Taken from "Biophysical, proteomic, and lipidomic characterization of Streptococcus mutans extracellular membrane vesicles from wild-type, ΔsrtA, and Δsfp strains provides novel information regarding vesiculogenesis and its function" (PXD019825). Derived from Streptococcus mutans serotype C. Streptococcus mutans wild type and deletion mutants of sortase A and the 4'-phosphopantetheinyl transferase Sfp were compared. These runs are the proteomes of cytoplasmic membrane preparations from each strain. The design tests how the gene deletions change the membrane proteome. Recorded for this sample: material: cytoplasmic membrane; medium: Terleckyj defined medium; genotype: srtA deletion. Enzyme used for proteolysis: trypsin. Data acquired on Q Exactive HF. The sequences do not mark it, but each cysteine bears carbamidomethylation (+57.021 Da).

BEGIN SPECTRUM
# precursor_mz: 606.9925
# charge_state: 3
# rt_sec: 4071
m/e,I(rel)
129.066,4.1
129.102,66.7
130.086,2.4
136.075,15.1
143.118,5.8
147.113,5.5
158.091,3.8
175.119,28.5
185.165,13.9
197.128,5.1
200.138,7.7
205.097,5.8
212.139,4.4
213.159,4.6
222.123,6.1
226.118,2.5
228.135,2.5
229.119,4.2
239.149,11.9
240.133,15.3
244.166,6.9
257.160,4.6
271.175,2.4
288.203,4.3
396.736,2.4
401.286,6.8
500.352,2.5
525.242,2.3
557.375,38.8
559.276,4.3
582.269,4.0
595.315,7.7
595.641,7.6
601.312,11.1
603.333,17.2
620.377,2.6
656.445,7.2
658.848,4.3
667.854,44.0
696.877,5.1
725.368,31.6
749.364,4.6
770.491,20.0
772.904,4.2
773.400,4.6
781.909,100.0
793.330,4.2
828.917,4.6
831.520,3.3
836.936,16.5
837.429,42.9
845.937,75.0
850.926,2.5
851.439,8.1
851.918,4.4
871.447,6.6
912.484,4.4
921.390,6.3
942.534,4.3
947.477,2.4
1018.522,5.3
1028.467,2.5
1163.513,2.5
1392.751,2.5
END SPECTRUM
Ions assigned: 147.113 y1, 725.368 y12^2+, 781.909 y13^2+, 845.937 y14^2+, 257.160 b2, 601.312 b10^2+, 836.936 b14^2+, 129.102 y1-18, 130.086 y1-17, 772.904 y13-18^2+, 773.400 y13-17^2+, 837.429 y14-17^2+, 239.149 b2-18, 240.133 b2-17, 200.138 int. IN-28, 228.135 int. IN
Candidates:
1. KQINFSQLNQEIQTK (confidence 70%)
Observed mass: 1817.956 Da